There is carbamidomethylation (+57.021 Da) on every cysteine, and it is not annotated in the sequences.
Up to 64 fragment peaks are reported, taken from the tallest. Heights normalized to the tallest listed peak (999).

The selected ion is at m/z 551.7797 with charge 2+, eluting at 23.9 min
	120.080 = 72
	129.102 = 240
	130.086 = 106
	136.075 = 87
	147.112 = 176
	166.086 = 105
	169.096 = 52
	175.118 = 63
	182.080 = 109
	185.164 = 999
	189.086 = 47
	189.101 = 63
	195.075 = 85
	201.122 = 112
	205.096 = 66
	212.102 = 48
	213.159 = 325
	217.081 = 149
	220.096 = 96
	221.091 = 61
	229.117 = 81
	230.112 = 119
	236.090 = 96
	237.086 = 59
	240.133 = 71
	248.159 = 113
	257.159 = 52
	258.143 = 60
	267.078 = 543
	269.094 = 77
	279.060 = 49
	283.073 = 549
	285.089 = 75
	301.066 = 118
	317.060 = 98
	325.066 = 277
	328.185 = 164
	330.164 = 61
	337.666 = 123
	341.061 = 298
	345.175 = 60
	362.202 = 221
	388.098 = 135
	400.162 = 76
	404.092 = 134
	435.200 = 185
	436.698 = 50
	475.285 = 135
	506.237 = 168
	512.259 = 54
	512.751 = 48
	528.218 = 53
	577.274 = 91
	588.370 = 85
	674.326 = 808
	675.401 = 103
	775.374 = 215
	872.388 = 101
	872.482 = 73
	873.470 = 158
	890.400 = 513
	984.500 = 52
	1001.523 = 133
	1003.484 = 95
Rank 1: VLDTPAACQK
Posterior probability: 99%
Alternative assignments: none in contention
Formula: C46H79N13O16S | Precursor mass error: -3.6 ppm | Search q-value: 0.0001 | Source protein: Titin (Ttn, A2ASS6) | Location: 29151-29160
Peaks accounted for: y1+ (147.112), y3+ (435.200), y4+ (506.237), y5+ (577.274), y6+ (674.326), y6++ (337.666), y7+ (775.374), y8+ (890.400), y9+ (1003.484), b2+ (213.159), b3+ (328.185), y1-H2O+ (129.102), y1-NH3+ (130.086), y2-H2O+ (257.159), y2-NH3+ (258.143), y8-H2O+ (872.388), y8-H2O++ (436.698), a2+ (185.164), internal PA (169.096), internal DT-CO (189.086), internal LD-CO (201.122), internal DT (217.081), internal LD (229.117), internal PAA (240.133), internal LDT (330.164), internal PAAC (400.162), internal PAACQ (528.218)

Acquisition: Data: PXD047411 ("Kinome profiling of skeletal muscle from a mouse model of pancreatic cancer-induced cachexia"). The sample originates from Mus musculus. Conditions of this sample: strain: C57BL/6J; material: quadriceps muscle; extract: multiplexed kinase inhibitor bead enrichment. Digestion protease: trypsin. Data were collected with HCD fragmentation on Q Exactive HF.